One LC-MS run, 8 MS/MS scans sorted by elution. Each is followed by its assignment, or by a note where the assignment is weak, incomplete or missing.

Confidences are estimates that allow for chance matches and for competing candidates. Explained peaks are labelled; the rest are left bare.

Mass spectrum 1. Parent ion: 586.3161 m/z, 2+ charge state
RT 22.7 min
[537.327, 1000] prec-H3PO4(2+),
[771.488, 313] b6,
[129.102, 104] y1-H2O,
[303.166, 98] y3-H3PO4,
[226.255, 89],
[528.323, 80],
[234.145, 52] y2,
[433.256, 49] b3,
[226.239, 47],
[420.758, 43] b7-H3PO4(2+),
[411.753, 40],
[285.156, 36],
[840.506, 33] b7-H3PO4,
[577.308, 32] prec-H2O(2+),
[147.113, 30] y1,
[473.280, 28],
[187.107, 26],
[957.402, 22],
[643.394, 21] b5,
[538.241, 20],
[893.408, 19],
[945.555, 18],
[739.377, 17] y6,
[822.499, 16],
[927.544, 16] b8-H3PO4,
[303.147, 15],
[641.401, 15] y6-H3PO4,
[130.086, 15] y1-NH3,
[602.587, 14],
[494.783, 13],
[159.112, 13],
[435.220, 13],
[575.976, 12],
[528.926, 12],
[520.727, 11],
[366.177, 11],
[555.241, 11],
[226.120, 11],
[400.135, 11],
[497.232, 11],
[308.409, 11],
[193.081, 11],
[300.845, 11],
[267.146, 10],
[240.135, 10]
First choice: LYRPLKS[Phospho]SK
Certainty: very high, 99%

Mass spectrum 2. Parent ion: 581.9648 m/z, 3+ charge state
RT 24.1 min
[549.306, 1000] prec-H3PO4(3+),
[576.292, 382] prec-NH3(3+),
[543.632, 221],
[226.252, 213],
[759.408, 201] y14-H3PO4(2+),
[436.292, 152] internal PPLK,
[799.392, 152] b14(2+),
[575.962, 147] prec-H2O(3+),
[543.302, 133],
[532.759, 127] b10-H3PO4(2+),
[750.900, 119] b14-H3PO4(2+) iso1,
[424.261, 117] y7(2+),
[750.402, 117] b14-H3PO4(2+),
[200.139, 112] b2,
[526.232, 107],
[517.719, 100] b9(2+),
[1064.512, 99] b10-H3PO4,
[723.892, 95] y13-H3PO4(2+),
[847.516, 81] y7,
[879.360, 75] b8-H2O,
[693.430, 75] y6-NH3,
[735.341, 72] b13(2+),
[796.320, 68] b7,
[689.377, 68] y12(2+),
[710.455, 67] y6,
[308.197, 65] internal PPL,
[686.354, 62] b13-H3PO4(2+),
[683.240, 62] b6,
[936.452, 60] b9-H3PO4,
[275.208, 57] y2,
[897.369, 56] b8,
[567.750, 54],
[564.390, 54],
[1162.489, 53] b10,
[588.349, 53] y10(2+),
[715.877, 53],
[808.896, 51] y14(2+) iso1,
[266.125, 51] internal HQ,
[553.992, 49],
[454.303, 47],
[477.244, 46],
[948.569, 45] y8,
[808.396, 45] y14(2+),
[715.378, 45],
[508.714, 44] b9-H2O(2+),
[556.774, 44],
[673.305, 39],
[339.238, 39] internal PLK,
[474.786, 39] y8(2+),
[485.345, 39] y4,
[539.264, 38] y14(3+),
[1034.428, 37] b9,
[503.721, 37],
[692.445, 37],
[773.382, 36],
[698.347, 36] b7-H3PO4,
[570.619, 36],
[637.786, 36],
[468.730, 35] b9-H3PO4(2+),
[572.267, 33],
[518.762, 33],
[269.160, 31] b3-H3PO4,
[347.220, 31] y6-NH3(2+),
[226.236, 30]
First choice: KAS[Phospho]SDNLTHQPPLKK
Certainty: high, 90%
Close rivals: KASS[Phospho]DNLTHQPPLKK - very low, 10%
The peaks do not settle the modification site.

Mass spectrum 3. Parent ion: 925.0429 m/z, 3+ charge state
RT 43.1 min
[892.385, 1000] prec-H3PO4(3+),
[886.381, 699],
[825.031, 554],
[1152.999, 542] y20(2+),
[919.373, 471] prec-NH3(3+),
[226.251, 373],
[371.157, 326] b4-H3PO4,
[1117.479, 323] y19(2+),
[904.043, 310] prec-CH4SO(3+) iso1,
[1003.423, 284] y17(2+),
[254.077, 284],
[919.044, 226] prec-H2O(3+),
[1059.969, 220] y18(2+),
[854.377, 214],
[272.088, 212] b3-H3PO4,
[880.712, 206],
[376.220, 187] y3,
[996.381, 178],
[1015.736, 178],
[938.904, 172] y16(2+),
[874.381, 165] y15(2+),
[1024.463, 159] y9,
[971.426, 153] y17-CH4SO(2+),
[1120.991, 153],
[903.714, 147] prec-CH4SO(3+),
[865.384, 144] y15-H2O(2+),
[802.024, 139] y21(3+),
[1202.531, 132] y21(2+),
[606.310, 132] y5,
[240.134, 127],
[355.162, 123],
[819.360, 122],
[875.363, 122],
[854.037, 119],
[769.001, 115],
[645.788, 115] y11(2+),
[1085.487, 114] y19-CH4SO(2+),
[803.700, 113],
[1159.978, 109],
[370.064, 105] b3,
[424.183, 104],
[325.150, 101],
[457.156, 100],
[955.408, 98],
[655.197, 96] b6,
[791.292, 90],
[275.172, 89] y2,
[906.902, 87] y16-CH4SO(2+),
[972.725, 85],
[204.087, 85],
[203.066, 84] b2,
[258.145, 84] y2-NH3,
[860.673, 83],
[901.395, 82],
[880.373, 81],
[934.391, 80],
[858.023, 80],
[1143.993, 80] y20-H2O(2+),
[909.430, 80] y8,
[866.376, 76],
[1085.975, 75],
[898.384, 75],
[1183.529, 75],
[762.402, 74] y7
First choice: DSS[Phospho]VADIEEGREDHEDM[Oxidation]GVTETQK
Certainty: high, 90%
Close rivals: DS[Phospho]SVADIEEGREDHEDM[Oxidation]GVTETQK - very low, 10%
The peaks do not settle the modification site.

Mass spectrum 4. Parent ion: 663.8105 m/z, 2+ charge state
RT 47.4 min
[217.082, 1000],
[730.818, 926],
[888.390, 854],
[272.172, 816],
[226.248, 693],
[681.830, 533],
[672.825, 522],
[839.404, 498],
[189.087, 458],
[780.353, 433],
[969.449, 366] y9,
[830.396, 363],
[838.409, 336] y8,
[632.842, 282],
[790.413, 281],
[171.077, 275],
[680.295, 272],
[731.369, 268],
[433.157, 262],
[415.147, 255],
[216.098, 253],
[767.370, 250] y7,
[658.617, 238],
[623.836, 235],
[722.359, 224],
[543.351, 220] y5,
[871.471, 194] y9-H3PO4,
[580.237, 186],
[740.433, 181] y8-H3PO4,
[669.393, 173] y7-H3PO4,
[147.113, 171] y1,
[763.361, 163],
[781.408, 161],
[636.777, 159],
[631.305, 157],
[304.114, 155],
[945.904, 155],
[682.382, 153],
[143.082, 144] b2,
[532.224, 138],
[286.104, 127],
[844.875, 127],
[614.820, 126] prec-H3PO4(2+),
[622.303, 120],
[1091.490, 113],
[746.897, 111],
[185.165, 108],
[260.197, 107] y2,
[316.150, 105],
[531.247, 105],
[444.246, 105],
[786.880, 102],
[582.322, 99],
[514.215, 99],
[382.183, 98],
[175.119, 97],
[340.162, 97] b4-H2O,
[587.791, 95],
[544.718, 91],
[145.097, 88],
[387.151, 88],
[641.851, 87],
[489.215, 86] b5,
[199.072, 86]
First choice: AASQMAGS[Phospho]PSVLK
Certainty: very high, 98%

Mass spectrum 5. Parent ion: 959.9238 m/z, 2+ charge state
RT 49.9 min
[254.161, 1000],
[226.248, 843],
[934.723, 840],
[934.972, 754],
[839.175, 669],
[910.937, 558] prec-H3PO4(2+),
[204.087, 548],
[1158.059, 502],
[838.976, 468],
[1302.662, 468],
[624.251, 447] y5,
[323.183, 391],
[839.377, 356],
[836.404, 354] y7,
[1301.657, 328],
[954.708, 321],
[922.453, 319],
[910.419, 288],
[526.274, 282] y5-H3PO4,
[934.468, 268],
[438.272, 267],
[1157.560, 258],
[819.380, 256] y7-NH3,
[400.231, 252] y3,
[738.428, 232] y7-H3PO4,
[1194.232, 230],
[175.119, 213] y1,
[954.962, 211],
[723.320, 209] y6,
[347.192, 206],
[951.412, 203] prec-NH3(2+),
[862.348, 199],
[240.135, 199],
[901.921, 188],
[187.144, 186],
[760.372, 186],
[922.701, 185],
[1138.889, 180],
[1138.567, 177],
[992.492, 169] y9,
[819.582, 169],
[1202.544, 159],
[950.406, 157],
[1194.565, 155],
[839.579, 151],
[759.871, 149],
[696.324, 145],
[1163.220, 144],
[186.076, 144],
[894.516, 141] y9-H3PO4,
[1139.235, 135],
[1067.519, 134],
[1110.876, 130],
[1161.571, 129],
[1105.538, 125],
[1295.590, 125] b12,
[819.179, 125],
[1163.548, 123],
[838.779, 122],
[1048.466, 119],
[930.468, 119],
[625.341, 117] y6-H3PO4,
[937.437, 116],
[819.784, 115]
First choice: YSTGM[Oxidation]ENQGVLVGS[Phospho]PQR
Certainty: high, 90%

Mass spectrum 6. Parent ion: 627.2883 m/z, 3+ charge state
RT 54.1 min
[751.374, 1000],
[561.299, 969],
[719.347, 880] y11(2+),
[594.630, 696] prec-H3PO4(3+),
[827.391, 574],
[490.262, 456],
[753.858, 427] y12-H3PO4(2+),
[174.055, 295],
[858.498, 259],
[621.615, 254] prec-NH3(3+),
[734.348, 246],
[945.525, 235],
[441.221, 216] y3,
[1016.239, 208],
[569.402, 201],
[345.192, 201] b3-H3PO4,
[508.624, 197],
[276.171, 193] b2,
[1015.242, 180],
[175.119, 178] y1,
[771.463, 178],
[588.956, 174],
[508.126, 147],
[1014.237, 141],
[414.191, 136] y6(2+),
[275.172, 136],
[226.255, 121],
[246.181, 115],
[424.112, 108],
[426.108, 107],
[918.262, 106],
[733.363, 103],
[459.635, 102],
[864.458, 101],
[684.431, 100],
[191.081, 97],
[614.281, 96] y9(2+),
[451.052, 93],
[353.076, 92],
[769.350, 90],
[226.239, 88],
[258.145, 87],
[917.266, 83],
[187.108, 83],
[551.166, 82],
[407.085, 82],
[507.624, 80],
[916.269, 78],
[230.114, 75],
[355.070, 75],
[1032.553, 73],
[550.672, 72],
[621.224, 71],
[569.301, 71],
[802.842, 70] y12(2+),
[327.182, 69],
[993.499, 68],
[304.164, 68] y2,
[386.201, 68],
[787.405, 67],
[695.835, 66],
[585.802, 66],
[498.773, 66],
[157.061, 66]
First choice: KFS[Phospho]PIVWDRDDHER
Certainty: very high, 98%

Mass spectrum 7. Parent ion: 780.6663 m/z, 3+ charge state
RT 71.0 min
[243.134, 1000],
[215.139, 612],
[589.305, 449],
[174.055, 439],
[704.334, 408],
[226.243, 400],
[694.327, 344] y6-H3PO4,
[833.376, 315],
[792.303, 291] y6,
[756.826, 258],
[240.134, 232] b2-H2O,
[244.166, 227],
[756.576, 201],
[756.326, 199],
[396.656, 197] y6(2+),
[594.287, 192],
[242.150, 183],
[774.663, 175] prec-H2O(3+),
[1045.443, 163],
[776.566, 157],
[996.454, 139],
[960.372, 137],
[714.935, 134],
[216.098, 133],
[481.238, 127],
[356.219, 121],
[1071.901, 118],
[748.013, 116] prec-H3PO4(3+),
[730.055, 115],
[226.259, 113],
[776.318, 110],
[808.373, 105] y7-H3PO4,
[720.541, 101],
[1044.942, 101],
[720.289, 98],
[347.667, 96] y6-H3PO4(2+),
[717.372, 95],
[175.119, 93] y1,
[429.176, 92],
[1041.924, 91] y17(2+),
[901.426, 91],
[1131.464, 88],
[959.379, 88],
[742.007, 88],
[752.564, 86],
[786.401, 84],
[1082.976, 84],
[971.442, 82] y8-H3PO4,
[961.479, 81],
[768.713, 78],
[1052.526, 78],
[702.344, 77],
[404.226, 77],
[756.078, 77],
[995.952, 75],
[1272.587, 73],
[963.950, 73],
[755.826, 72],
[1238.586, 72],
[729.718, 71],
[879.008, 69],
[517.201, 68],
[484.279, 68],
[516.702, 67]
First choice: EKYGLDTSEFTYNPSES[Phospho]HR
Certainty: low, 45%
Close rivals: EKYGLDTSEFTYNPS[Phospho]ESHR - low, 40%
The peaks do not settle the modification site.

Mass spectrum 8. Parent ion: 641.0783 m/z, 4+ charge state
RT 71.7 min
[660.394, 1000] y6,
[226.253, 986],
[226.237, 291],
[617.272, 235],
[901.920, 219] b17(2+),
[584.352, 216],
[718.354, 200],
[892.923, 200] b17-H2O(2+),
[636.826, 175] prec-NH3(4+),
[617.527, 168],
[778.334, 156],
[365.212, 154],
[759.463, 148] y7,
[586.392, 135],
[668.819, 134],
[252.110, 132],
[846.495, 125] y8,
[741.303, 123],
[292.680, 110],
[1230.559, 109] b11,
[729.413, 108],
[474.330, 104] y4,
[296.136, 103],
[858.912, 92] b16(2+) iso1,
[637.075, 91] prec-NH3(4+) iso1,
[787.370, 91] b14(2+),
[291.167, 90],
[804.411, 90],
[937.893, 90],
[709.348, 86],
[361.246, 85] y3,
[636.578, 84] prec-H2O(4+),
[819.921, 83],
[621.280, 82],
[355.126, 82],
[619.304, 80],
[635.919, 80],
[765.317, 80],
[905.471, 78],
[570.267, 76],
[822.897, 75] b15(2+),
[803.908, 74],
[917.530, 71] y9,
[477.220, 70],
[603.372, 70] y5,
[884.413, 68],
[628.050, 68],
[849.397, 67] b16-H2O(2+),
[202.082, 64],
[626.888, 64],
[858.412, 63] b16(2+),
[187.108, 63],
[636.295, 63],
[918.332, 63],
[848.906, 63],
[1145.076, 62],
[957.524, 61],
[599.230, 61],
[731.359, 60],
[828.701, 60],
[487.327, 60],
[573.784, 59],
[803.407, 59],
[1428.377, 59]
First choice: GDEEELSKENVKNTAASVGEITLK
Certainty: high, 90%

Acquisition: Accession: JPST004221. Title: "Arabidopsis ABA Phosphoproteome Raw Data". The sample originates from Arabidopsis thaliana. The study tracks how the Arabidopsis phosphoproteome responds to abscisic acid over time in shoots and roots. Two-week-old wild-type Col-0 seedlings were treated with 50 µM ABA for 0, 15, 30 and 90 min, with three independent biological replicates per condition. Sample conditions: strain: Col-0; genotype: wild type; material: shoot; treatment: abscisic acid (ABA); dose: 50 µM; time: 90 min; extract: phosphopeptide enrichment (HAMMOC). Digestion of the proteins employed trypsin. Tandem mass spectra were obtained on Q Exactive by means of HCD fragmentation.